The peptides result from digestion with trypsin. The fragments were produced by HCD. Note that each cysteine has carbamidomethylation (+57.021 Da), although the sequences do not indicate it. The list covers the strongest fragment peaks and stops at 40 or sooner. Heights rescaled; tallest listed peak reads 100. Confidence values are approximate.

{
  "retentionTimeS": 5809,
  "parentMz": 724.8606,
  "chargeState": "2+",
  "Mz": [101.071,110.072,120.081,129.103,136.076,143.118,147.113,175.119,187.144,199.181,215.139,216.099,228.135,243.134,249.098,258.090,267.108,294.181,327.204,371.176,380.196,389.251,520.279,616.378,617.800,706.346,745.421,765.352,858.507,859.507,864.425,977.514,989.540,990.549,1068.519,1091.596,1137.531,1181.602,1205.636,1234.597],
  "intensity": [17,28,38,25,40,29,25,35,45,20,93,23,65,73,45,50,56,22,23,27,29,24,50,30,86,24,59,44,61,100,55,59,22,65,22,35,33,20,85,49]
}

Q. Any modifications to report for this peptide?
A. No, none to report.

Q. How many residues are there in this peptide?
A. 12 residues long.

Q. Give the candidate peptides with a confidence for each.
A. TIPCIVSCLTER
Conf.: very likely, 90%
Lower-ranked matches: n/a

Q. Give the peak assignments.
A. y1 at 175.119, a2 at 187.144, b2 at 215.139, b3-H2O at 294.181, int IPC at 371.176, y10++ at 617.800, y6 at 765.352, y7 at 864.425, y8 at 977.514, y9 at 1137.531, y10 at 1234.597